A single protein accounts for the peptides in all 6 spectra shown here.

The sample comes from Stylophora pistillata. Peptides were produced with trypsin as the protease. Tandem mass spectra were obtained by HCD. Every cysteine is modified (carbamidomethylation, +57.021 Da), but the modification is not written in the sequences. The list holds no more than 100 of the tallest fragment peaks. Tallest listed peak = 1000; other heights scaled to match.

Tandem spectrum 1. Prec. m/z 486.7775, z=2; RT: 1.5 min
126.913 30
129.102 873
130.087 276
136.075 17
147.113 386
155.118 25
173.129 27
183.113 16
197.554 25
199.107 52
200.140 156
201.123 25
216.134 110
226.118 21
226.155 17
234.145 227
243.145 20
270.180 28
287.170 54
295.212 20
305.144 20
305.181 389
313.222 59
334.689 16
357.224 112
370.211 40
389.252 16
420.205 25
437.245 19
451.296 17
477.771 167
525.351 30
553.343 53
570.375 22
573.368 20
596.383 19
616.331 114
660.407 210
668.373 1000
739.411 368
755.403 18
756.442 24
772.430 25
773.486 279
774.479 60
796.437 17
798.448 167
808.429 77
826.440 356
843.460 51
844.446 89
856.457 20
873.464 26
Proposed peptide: VTRPVDASK (secure, 99%)
What each peak is: y1 147.113; y2 234.145; y3 305.181; y4 420.205; y6 616.331; y7 772.430; y8 873.464; y8^2+ 437.245; b2 201.123; b3 357.224; b5 553.343; b6 668.373; b6^2+ 334.689; b7 739.411; b7^2+ 370.211; b8 826.440; y1-H2O 129.102; y1-NH3 130.087; y2-H2O 216.134; y3-H2O 287.170; y7-NH3 755.403; y8-NH3 856.457; b2-H2O 183.113; b8-H2O 808.429; a2 173.129; a5 525.351; a8 798.448; precursor-H2O^2+ 477.771

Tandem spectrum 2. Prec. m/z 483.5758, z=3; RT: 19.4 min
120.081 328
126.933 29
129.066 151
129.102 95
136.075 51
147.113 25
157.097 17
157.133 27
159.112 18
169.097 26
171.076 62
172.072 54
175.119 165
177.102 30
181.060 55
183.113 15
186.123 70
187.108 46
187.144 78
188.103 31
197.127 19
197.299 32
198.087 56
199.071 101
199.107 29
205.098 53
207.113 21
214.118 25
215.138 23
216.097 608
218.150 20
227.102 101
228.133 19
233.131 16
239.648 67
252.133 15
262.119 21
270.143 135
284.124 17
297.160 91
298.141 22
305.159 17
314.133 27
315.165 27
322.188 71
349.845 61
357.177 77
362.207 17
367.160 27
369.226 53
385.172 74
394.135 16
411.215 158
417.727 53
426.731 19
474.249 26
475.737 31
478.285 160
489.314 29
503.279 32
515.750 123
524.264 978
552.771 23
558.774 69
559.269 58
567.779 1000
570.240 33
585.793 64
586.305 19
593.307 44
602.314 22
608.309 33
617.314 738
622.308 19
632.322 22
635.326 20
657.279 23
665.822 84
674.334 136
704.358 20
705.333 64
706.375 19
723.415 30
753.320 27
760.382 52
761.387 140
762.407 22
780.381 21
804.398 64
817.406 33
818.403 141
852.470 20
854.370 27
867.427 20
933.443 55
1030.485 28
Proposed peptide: TNVSPEVEDRFR (secure, 99%)
What each peak is: y1 175.119; y2 322.188; y3 478.285; y3^2+ 239.648; y4 593.307; y4^2+ 297.160; y6^2+ 411.215; y7^2+ 475.737; y8^2+ 524.264; y9^2+ 567.779; y10^2+ 617.314; y11^2+ 674.334; b2 216.097; b3 315.165; y2-NH3 305.159; y5-NH3 705.333; y6-NH3 804.398; y7-NH3 933.443; y8-NH3 1030.485; y8-NH3^2+ 515.750; y9-H2O^2+ 558.774; y9-NH3^2+ 559.269; y10-H2O^2+ 608.309; y11-NH3^2+ 665.822; b2-H2O 198.087; b2-NH3 199.071; b3-NH3 298.141; b4-NH3 385.172; a2 188.103; VS-CO internal 159.112; VS-H2O internal 169.097; NV-CO internal 186.123; VS internal 187.108; PE-CO internal 199.107; NV internal 214.118; PE internal 227.102; SPE internal 314.133; PEVED internal 570.240; Imm-F 120.081

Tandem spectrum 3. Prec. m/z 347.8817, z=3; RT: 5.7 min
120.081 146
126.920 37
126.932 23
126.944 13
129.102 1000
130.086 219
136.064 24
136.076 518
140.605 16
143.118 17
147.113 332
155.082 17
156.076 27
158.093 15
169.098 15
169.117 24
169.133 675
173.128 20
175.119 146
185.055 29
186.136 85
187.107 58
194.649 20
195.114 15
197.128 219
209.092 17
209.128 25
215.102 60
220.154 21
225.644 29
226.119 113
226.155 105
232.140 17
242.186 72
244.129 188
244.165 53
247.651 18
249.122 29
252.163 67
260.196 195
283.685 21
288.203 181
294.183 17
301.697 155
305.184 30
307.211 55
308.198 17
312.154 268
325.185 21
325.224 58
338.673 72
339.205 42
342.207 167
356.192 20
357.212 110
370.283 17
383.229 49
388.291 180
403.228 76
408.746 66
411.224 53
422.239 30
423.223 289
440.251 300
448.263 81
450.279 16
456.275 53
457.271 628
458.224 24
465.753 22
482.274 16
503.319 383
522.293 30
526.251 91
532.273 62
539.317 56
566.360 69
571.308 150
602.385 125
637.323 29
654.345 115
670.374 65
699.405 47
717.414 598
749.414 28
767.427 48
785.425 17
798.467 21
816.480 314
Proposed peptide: KPVDVDKIK (secure, 99%)
What each peak is: y1 147.113; y2 260.196; y3 388.291; y3^2+ 194.649; y4 503.319; y4^2+ 252.163; y5 602.385; y5^2+ 301.697; y6 717.414; y7 816.480; y7^2+ 408.746; y8^2+ 457.271; y8^3+ 305.184; b2 226.155; b3 325.224; b4 440.251; b5 539.317; b6 654.345; b8^2+ 448.263; y1-H2O 129.102; y1-NH3 130.086; y2-H2O 242.186; y3-H2O 370.283; y3-NH3^2+ 186.136; y6-H2O 699.405; y7-H2O 798.467; b2-NH3 209.128; b3-H2O 307.211; b3-NH3 308.198; b4-H2O 422.239; b4-NH3 423.223; b5-NH3 522.293; b6-NH3 637.323; precursor-NH3^3+ 342.207; PV-CO internal 169.133; VD-CO internal 187.107; PV internal 197.128; VD internal 215.102; DK internal 244.129; PVD internal 312.154; DKI internal 357.212; PVDV internal 411.224; DVDK internal 458.224; PVDVD internal 526.251

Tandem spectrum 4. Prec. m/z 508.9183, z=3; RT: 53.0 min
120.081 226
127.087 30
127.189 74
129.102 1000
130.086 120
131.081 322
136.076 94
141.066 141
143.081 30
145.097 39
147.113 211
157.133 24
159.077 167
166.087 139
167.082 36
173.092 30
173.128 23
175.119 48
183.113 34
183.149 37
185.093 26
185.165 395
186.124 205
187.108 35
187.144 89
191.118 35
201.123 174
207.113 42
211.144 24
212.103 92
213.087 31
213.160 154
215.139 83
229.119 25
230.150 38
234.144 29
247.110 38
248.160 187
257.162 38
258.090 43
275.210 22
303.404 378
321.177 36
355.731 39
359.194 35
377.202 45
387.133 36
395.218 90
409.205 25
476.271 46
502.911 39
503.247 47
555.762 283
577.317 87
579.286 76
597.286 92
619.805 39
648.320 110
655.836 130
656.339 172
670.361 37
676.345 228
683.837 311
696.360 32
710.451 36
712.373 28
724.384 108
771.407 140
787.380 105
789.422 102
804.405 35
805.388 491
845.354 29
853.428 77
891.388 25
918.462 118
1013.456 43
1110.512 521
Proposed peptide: GTAGKPCEFTVETK (secure, 99%)
What each peak is: y1 147.113; y2 248.160; y3 377.202; y4 476.271; y5 577.317; y6 724.384; y7 853.428; y8 1013.456; y9 1110.512; y9^2+ 555.762; y10^2+ 619.805; y11^2+ 648.320; y12^2+ 683.837; b2 159.077; y1-H2O 129.102; y1-NH3 130.086; y2-H2O 230.150; y3-H2O 359.194; b2-H2O 141.066; b3-H2O 212.103; a2 131.081; precursor-H2O^3+ 502.911; AGK internal 257.162; PCE internal 387.133; Imm-F 120.081; precursor-H2O^3+ iso1 503.247

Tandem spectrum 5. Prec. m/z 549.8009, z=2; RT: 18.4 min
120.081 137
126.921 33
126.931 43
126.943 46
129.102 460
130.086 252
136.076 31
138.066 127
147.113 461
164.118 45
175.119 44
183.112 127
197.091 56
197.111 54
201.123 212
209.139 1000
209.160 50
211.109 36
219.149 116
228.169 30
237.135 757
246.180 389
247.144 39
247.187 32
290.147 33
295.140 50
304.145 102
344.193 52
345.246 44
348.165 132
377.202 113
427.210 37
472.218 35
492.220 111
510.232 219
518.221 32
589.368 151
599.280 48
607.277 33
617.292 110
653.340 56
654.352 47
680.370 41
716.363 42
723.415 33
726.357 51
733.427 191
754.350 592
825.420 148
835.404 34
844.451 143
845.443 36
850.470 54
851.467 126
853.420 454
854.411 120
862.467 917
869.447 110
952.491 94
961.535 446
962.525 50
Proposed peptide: HVEGSPFVVK (secure, 99%)
What each peak is: y1 147.113; y2 246.180; y3 345.246; y5 589.368; y7 733.427; y8 862.467; y9 961.535; b2 237.135; b5 510.232; b6 607.277; b6^2+ 304.145; b7 754.350; b8 853.420; b8^2+ 427.210; b9 952.491; y1-H2O 129.102; y1-NH3 130.086; y2-H2O 228.169; y8-H2O 844.451; y8-NH3 845.443; b3-H2O 348.165; b5-H2O 492.220; b6-H2O^2+ 295.140; b8-H2O 835.404; a2 209.139; a7 726.357; a8 825.420; FV-CO internal 219.149; FV internal 247.144; Imm-F 120.081

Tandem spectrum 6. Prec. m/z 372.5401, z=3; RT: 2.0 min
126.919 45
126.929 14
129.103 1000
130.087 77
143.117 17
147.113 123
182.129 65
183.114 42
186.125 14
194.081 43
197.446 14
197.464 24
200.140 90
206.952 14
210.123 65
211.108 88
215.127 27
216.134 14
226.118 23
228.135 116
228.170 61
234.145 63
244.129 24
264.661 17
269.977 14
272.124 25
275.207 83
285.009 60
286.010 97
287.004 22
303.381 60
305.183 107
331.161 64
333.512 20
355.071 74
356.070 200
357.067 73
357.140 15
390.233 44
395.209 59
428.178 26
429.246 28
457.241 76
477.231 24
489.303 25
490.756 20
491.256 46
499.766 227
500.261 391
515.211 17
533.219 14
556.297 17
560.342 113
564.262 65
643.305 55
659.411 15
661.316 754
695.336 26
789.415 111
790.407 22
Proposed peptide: VQVKPSGDASK (secure, 99%)
What each peak is: y1 147.113; y2 234.145; y3 305.183; y5 477.231; y6 564.262; y7 661.316; y7^2+ 331.161; y8 789.415; y8^2+ 395.209; b2 228.135; y1-H2O 129.103; y1-NH3 130.087; y2-H2O 216.134; y7-H2O 643.305; y10-H2O^2+ 499.766; y10-NH3^2+ 500.261; b2-H2O 210.123; b2-NH3 211.108; a2 200.140; VK internal 228.170; PSGD internal 357.140; PSGDA internal 428.178; PSGDAS internal 515.211

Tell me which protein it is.
Filamin-A (Flna, A0A2B4S6V6).